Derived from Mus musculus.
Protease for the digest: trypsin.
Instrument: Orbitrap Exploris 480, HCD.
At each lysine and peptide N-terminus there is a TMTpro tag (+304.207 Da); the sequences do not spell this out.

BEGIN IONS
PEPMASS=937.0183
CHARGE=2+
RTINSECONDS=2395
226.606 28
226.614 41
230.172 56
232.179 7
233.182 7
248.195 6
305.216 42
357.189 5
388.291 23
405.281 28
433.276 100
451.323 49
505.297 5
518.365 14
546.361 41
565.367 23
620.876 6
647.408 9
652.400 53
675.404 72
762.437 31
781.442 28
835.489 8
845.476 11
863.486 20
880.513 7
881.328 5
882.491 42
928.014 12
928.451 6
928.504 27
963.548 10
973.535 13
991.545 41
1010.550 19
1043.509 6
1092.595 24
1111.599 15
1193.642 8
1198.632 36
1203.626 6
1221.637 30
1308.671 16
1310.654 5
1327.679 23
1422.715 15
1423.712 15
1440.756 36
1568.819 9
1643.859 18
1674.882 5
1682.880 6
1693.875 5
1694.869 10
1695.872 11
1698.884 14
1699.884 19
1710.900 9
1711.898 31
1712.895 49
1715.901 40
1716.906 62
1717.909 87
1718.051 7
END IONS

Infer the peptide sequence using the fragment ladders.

From precursor m/z 937.0183 and charge 2+, the neutral mass comes to 1872.022 Da.

Reading from the C-terminal end, the y series starts at water plus a proton (19.018):
y1 451.323: +432.305 = K(+304.21)
y2 565.367: +114.044 = N
y3 652.400: +87.033 = S
y4 781.442: +129.042 = E
y5 882.491: +101.049 = T
y6 1010.550: +128.059 = Q
y7 1111.599: +101.049 = T
y8 1198.632: +87.033 = S
y9 1327.679: +129.047 = E
y10 1440.756: +113.077 = L/I
The whole peptide (MH+) lies 432.27 above the last y ion, matching Q with the terminal +304.21

b-ion ladder, read starting at the N-terminus, from a single proton (1.007):
b1 433.276: +432.269 = Q with the terminal +304.21
b2 546.361: +113.085 = L/I
b3 675.404: +129.043 = E
b4 762.437: +87.033 = S
b5 863.486: +101.049 = T
b6 991.545: +128.059 = Q
b7 1092.595: +101.050 = T
b8 1221.637: +129.042 = E
b9 1308.671: +87.034 = S
b10 1422.715: +114.044 = N
End of the b ladder to MH+ - H2O: 432.30 = K(+304.21)

matched_peptide = QLESTQTESNK; calculated_mass = 1872.009 Da. The ladders do not distinguish L from I.

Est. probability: 0.99
Explained peaks: [(305.216, "cleaved tag"), (405.281, "a1"), (433.276, "b1"), (451.323, "y1"), (518.365, "a2"), (546.361, "b2"), (565.367, "y2"), (647.408, "a3"), (652.400, "y3"), (675.404, "b3"), (762.437, "b4"), (781.442, "y4"), (835.489, "a5"), (845.476, "b5-H2O"), (863.486, "b5"), (882.491, "y5"), (928.014, "p-H2O^2+"), (928.504, "p-NH3^2+"), (963.548, "a6"), (973.535, "b6-H2O"), (991.545, "b6"), (1010.550, "y6"), (1092.595, "b7"), (1111.599, "y7"), (1193.642, "a8"), (1198.632, "y8"), (1203.626, "b8-H2O"), (1221.637, "b8"), (1308.671, "b9"), (1310.654, "y9-NH3"), (1327.679, "y9"), (1422.715, "b10"), (1423.712, "b10 iso1"), (1440.756, "y10")]